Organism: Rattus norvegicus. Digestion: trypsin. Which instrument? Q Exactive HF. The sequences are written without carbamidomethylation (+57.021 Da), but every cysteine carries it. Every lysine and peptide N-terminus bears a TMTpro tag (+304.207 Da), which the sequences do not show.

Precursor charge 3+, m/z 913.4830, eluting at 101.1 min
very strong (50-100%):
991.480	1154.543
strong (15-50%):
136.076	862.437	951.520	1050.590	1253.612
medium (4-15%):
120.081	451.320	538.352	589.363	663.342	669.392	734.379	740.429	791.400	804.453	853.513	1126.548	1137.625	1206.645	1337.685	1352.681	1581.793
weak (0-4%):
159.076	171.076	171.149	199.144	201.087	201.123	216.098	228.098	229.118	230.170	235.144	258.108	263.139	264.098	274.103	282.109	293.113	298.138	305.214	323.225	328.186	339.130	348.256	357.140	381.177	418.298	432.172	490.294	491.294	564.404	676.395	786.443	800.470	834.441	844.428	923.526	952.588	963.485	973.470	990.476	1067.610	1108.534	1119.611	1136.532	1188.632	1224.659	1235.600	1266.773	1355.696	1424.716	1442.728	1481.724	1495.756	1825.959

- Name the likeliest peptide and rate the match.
  NAVSQFVSSMSASADVLAMSK (99%)

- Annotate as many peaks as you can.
  1050.590  b7
951.520  b6
804.453  b5
740.429  y4
538.352  y2
669.392  y3
451.320  y1
589.363  b3
853.513  y5
1137.625  b8
120.081  imm F
1206.645  b9-H2O
1337.685  b10-H2O
786.443  b5-H2O
676.395  b4
1442.728  b11
1119.611  b8-H2O
1224.659  b9
1067.610  y7
490.294  b2
923.526  a6
1424.716  b11-H2O
1355.696  b10
305.214  cleaved tag
1495.756  b12-H2O
328.186  int DVL
274.103  int SAD
952.588  y6